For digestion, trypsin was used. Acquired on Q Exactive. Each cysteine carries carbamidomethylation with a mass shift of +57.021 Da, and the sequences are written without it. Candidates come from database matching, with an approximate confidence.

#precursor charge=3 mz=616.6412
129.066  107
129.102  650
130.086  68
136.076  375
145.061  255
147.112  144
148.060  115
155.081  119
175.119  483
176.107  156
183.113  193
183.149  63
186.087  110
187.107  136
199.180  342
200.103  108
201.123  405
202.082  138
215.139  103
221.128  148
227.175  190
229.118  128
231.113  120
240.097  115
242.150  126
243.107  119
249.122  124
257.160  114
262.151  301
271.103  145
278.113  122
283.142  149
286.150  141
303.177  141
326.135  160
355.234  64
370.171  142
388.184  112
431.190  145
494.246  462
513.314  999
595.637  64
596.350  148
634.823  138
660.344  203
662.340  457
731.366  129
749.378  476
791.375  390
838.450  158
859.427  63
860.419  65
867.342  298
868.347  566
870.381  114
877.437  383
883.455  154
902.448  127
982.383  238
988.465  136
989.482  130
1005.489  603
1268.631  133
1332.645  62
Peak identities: {"175.119": "y1 +R", "303.177": "y2 +Q", "513.314": "y4 +PI", "257.160": "y4^2", "660.344": "y5 +M[+15.9949]", "902.448": "y8 +GGQ", "1332.645": "y12", "145.061": "b2 +SG", "202.082": "b3 +G", "388.184": "b5 +SV", "286.150": "y2-NH3", "596.350": "y5-CH4SO", "838.450": "y8-CH4SO", "1268.631": "y12-CH4SO", "271.103": "b4-H2O", "370.171": "b5-H2O", "243.107": "GGQ internal", "431.190": "PGFE internal"}
First choice: SGGSVKPGFEGGQM[+15.9949]PIQR (confident, 99%)
PTMs: oxidation on M14
Elemental formula: C78H126N24O26S
Monoisotopic mass: 1846.8996 Da
Cleavages seen: 9 of 17
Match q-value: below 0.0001
Observed mass: 1846.902 Da